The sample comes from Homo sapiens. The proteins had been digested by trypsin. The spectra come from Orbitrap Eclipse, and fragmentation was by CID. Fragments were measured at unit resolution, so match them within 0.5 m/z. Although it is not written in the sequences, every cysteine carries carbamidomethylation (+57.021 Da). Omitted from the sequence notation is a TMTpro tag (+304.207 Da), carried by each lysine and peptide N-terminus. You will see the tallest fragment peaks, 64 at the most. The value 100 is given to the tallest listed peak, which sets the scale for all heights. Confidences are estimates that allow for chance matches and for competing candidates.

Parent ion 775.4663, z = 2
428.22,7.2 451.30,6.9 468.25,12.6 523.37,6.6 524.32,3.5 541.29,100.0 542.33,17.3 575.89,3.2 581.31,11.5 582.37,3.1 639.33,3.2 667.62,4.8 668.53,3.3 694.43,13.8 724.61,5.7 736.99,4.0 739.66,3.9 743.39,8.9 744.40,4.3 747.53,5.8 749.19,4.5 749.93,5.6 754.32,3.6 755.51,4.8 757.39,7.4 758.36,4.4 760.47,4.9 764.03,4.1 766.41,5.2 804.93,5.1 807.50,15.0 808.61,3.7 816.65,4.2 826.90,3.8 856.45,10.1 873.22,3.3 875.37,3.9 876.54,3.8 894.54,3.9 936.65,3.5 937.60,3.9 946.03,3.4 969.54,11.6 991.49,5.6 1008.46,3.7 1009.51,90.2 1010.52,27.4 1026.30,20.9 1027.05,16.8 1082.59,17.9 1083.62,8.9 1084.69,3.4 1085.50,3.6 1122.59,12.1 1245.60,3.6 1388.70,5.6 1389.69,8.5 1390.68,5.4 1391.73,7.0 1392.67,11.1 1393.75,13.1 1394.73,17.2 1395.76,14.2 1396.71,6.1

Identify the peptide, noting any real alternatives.
YLLLSDLPGVR
Estimated confidence: very high, 99%

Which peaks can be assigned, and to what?
428.22	y_4
541.29	y_5
743.39	y_7
856.45	y_8
969.54	y_9
1082.59	y_10
468.25	b_1
581.31	b_2
694.43	b_3
807.50	b_4
894.54	b_5
1009.51	b_6
1122.59	b_7
639.33	y_6-NH3
991.49	b_6-H2O
766.41	parent-H2O(2+)
542.33	y_5 iso1
582.37	b_2 iso1
744.40	y_7 iso1
808.61	b_4 iso1
1010.52	b_6 iso1
1083.62	y_10 iso1

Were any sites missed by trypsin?
Missed cleavages: none.

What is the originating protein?
ATP synthase subunit s, mitochondrial (DMAC2L, Q99766), residues 167 to 177.